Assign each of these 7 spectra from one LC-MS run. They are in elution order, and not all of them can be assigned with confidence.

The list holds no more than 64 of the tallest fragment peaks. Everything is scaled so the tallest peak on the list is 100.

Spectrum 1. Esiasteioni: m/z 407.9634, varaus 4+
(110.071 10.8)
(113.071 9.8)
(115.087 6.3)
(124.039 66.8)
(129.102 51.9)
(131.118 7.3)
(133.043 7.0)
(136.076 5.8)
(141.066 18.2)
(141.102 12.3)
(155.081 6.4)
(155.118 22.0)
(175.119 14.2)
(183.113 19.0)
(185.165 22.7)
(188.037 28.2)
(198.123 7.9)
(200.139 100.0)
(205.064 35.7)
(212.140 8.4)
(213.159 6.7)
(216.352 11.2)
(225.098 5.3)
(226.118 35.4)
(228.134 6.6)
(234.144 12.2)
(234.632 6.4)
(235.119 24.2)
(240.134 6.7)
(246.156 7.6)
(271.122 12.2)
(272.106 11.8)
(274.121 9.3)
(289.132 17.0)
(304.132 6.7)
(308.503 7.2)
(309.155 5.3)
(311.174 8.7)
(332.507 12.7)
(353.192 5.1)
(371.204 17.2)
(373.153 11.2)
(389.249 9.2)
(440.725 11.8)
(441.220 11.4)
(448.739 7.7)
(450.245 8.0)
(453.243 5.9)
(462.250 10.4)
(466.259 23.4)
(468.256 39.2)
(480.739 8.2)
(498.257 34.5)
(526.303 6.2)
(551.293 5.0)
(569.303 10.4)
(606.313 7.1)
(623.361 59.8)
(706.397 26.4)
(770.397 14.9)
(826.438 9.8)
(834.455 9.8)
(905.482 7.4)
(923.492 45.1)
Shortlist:
#1 GM(+15.99)VLC(+57.02)KPGSITPHSK with an M+1 precursor (confidence 99%)
Explained peaks:
129.102	y1-H2O
923.492	y9
468.256	y4
205.064	b2
226.118	y4-NH3^2+
141.066	b2-CH4SO
371.204	y3
234.144	y2
110.071	H immonium
569.303	y5
462.250	y9^2+
826.438	y8
450.245	y4-H2O
905.482	y9-H2O
308.503	y9^3+
606.313	y11^2+
133.043	C(cam) immonium
240.134	b3-CH4SO
304.132	b3
228.134	y6^3+
234.632	y4^2+
526.303	y10^2+
453.243	y9-H2O^2+
353.192	y3-H2O
551.293	y5-H2O

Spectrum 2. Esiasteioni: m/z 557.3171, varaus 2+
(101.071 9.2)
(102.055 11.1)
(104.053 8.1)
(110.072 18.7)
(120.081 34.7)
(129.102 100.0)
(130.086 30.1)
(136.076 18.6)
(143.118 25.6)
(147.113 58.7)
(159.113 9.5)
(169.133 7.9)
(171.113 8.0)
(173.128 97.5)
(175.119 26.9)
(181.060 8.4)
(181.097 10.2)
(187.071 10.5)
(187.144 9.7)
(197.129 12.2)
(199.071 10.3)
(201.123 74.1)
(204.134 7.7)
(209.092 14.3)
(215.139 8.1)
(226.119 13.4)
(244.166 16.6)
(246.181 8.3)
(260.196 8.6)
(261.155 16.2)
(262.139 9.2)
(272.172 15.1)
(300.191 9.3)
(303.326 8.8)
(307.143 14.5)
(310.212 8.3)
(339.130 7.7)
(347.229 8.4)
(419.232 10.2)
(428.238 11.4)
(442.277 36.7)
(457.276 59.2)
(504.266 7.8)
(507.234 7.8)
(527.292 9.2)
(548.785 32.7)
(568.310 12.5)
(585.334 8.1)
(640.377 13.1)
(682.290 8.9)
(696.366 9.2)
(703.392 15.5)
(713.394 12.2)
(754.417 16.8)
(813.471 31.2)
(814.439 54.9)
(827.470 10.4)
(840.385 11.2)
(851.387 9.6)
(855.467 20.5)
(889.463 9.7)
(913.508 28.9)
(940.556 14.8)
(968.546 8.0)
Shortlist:
#1 SLVTQQPVGGK (confidence 99%)
Explained peaks:
129.102	y1-H2O
173.128	a2
201.123	b2
457.276	y5
147.113	y1
814.439	y8
130.086	y1-NH3
913.508	y9
261.155	y3
568.310	y6-NH3
713.394	y7
300.191	b3
696.366	y7-NH3
101.071	Q immonium
585.334	y6
204.134	y2

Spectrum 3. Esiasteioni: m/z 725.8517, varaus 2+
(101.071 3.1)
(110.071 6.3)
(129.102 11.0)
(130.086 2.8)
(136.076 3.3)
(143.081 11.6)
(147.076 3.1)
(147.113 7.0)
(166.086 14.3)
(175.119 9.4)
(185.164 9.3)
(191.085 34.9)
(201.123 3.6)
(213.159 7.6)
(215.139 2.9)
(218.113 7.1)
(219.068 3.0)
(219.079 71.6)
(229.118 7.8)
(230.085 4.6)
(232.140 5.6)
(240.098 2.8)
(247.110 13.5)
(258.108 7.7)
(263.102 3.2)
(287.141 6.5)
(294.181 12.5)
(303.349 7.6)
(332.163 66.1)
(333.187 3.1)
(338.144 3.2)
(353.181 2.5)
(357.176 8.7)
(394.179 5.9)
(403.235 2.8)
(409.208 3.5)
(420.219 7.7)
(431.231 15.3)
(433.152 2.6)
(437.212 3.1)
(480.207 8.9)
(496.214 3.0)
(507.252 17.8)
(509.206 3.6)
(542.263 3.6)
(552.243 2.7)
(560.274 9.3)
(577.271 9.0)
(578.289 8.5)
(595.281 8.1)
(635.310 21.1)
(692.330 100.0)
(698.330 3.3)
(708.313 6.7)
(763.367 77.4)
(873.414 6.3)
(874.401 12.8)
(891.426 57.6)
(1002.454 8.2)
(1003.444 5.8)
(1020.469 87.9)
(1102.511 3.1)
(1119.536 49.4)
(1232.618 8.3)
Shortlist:
#1 SMIVEQAGGASSTGR (confidence 99%)
Explained peaks:
692.330	y8
1020.469	y11
763.367	y9
219.079	b2
332.163	b3
891.426	y10
1119.536	y12
191.085	a2
635.310	y7
507.252	y5
431.231	b4
874.401	y10-NH3
175.119	y1
560.274	b5
185.164	int(IV-CO)
357.176	int(VEQ)
578.289	y6
1232.618	y13
1002.454	y11-H2O
229.118	int(VE)
420.219	y4
258.108	int(EQ)
213.159	int(IV)
873.414	b9
1003.444	y11-NH3
232.140	y2
201.123	int(VE-CO)
542.263	b5-H2O
437.212	y10-H2O^2+
1102.511	y12-NH3
333.187	y3
101.071	Q immonium
403.235	a4
240.098	int(EQ-H2O)

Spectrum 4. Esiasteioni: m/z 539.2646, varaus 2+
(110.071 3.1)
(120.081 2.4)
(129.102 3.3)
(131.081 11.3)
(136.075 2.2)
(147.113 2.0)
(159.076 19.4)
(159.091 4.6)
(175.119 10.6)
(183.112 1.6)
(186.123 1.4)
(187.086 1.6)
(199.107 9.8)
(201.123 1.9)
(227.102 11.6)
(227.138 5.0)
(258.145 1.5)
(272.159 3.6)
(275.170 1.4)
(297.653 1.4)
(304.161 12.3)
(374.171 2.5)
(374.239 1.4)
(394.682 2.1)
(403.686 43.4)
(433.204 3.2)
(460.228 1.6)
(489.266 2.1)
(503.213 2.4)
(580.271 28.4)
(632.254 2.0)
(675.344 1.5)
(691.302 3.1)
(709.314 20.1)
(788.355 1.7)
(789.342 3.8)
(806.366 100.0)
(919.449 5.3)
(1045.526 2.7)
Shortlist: no peptide assigned

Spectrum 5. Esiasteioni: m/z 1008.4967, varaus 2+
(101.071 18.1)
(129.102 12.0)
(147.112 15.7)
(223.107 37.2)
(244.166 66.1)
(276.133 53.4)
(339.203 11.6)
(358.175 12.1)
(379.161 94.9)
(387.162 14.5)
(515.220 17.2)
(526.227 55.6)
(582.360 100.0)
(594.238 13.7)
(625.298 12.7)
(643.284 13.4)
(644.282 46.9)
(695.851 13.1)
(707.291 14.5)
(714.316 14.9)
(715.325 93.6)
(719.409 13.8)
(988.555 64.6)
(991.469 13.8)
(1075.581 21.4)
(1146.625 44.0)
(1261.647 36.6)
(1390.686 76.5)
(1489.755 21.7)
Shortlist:
#1 SYQFVEDASPTAHPIQPK with an M+1 precursor (confidence 99%)
Explained peaks:
582.360	y5
379.161	b3
1390.686	y13
244.166	y2
988.555	y9
526.227	b4
276.133	int(QF)
1146.625	y11
223.107	a2
1261.647	y12
1489.755	y14
1075.581	y10
101.071	Q immonium
147.112	y1
719.409	y6
695.851	y13^2+
625.298	b5
129.102	y1-H2O
339.203	int(PIQ)

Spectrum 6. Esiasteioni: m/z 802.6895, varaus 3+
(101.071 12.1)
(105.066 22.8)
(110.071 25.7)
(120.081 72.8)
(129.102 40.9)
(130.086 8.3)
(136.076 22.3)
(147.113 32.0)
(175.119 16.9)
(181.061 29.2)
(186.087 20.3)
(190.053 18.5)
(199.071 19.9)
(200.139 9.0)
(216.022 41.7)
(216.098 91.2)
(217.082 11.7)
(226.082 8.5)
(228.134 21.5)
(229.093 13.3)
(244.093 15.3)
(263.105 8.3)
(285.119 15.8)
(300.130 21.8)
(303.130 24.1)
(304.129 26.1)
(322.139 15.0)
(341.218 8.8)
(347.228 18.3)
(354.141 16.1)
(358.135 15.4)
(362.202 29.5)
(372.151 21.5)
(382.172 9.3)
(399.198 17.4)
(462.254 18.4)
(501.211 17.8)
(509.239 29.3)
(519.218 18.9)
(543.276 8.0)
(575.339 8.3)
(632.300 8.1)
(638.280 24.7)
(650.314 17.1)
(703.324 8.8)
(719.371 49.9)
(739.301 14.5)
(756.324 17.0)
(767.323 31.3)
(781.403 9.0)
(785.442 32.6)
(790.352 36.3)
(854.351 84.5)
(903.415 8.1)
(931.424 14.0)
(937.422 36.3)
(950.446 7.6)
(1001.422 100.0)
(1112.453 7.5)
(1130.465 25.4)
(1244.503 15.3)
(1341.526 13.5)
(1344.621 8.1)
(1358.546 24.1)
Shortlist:
#1 SQSSFLGGGQVNNEFSEKM(+15.99)SQE (confidence 90%)
Explained peaks:
1001.422	y8
216.098	b2
854.351	y7
120.081	F immonium
937.422	y8-CH4SO
790.352	y7-CH4SO
767.323	y6
304.129	int(SSF-H2O)
1130.465	y9
638.280	y5
1358.546	y11
303.130	b3
300.130	int(GGGQ)
228.134	int(QV)
372.151	b4-H2O
186.087	int(GQ)
199.071	b2-NH3
519.218	b5-H2O
501.211	y8^2+
399.198	int(GQVN)
650.314	b6
285.119	b3-H2O
358.135	int(NNE)
1244.503	y10
244.093	int(NE)
322.139	int(SSF)
931.424	b10-H2O
1341.526	y11-NH3
229.093	int(NN)
101.071	Q immonium
217.082	int(SE)
200.139	int(QV-CO)
703.324	y6-CH4SO
226.082	int(NE-H2O)
632.300	b6-H2O
1112.453	y9-H2O

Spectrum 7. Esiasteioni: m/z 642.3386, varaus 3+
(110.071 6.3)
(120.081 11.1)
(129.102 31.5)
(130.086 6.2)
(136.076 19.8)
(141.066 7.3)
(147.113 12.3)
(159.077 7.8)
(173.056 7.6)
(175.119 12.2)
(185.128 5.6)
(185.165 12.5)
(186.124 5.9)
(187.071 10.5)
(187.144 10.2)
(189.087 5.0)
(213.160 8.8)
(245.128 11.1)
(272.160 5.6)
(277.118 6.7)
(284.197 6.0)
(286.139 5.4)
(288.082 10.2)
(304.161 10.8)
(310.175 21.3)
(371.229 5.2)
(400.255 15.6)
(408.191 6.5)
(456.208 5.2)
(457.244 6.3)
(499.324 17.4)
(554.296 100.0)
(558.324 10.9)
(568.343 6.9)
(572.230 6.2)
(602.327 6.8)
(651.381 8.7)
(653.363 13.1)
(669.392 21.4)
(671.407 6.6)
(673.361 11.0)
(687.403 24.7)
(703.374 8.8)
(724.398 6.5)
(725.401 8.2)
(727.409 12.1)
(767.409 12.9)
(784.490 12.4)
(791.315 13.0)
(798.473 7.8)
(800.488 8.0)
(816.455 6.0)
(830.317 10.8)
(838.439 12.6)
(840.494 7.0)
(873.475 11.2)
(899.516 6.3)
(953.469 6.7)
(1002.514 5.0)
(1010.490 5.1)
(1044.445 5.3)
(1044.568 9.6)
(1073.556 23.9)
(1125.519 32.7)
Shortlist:
#1 KTAVVSTIN(+0.98)GDANVPFYK (confidence 90%)
Explained peaks:
554.296	y4
1125.519	y10
129.102	y1-H2O
687.403	b7
669.392	b7-H2O
310.175	y2
136.076	Y immonium
499.324	b5
400.255	b4
653.363	y5
767.409	y6
838.439	y7
147.113	y1
245.128	int(PF)
120.081	F immonium
187.071	int(DA)
288.082	int(N(+0.98)GD)
800.488	b8
159.077	int(DA-CO)
173.056	int(N(+0.98)G)
568.343	b6-H2O
953.469	y8
408.191	int(PFY)
457.244	y3
130.086	y1-NH3
272.160	int(TAV)
286.139	int(IN(+0.98)G)
371.229	int(TAVV)
1010.490	y9
189.087	int(ST)

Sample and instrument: Experimental condition: organism: microbial mat metagenome (Epsilon- and Gammaproteobacteria); material: filamentous microbial biofilm; setting: shallow-water marine gas vent, about 3 m depth; extract: total protein, Laemmli buffer and urea, in-gel trypsin digest; method: label-free nanoLC-MS/MS, C18, Q Exactive HF, data-dependent acquisition. Protein digestion was performed with trypsin.